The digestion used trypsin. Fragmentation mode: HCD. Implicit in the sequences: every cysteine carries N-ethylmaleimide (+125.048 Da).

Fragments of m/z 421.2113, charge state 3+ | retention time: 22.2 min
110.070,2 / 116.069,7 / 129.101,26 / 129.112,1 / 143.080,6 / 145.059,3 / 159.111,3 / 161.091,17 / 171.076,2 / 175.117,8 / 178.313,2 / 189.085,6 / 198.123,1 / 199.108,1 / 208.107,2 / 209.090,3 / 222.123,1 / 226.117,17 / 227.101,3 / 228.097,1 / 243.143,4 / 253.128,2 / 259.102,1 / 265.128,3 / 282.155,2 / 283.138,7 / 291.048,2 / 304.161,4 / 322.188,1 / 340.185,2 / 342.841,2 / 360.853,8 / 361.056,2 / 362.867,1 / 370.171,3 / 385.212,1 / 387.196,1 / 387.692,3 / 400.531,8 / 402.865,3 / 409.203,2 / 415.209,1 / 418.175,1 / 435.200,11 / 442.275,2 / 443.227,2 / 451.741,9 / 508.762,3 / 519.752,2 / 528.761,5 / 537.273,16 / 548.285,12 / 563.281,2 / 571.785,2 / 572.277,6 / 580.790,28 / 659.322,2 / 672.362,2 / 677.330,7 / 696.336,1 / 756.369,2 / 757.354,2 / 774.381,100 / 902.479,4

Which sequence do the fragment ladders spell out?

Precursor m/z 421.2113 at 3+ works out to 1260.612 Da neutral mass.

The y ions, taken from the C-terminus, build up from water plus a proton (19.018):
y1 175.117: +156.099 = R
y2 304.161: +129.044 = E
y3 435.200: +131.039 = M
y4 548.285: +113.085 = L/I
y5 677.330: +129.045 = E
y6 774.381: +97.051 = P
y7 902.479: +128.098 = K
Beyond the last y ion, up to the whole peptide (MH+): 359.14 = residues not identified by this step

Putting the steps together: (359.14 Da)KPELMER. This is not a full sequence. Any L could be I.

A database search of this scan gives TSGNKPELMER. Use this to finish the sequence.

The gap of 359.14 is TSGN, calculated 359.144.
Whole peptide: calculated 1260.613 Da, measured 1260.612.

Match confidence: 0.99
Annotation: y1+ = 175.117; y2+ = 304.161; y3+ = 435.200; y4+ = 548.285; y5+ = 677.330; y6+ = 774.381; y6++ = 387.692; y7+ = 902.479; y7++ = 451.741; y8++ = 508.762; y9++ = 537.273; y10++ = 580.790; b2+ = 189.085; y3-NH3+ = 418.175; y5-H2O+ = 659.322; y6-H2O+ = 756.369; y6-NH3+ = 757.354; y7-NH3++ = 443.227; y9-NH3++ = 528.761; y10-H2O++ = 571.785; y10-NH3++ = 572.277; b2-H2O+ = 171.076; b3-H2O+ = 228.097; b7-H2O+ = 696.336; a2+ = 161.091; prec-H2O+++ = 415.209; SG internal = 145.059; PE-CO internal = 199.108; PE-H2O internal = 209.090; PE internal = 227.101; NK internal = 243.143; SGN internal = 259.102; PEL internal = 340.185; SGNK internal = 387.196; immonium R = 129.112